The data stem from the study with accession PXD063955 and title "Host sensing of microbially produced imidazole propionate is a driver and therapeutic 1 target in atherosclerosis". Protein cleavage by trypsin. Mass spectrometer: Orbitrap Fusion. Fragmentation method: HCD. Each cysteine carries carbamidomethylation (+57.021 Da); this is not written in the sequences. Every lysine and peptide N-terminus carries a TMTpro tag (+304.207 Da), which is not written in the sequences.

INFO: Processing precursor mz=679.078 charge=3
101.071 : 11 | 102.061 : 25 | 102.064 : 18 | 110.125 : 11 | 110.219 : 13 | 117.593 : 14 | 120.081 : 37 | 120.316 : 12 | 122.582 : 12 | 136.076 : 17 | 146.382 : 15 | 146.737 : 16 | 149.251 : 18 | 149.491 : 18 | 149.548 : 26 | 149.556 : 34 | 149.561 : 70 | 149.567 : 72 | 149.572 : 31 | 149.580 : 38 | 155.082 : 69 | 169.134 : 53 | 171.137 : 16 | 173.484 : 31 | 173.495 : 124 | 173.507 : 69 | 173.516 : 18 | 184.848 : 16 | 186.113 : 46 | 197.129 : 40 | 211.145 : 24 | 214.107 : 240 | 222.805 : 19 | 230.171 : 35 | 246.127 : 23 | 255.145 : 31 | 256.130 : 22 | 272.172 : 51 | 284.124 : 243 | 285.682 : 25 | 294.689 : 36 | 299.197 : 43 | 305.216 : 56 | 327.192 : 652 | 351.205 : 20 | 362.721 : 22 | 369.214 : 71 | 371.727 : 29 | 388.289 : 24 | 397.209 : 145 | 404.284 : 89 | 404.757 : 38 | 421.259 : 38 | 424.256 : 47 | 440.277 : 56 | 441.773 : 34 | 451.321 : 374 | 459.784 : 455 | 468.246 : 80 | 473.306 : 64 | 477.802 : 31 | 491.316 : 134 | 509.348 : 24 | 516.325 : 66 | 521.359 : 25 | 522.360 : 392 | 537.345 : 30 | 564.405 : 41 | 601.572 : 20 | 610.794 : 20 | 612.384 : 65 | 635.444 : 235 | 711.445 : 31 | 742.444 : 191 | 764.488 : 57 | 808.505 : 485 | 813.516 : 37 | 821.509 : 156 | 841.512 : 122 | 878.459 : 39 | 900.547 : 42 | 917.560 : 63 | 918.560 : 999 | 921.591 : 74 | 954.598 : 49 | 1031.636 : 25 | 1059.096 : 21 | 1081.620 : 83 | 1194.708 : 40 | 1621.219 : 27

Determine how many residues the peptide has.
Residues: 16.

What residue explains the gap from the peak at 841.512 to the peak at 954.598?
Here the gap is 113.086, a match for leucine or isoleucine (L/I) with its residue mass of 113.084.

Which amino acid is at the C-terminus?
Arginine, R.

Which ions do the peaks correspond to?
ion	m/z
y2 +PR	272.172
y5 +LNI	612.384
y7 +PV	808.505
y7²⁺	404.757
y8 +L	921.591
y9 +C	1081.620
y10 +L	1194.708
b1 +V	404.284
b2 +S	491.316
b5 +PPG	742.444
b6 +V	841.512
b7 +L	954.598
y2-NH3	255.145
b2-H2O	473.306
a6	813.516
internal-PPGV	351.205
internal-PVLN	424.256
internal-PVLNI	537.345
whole tag	305.216

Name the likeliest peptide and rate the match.
* VSPPGVLCLPVLNIPR 90%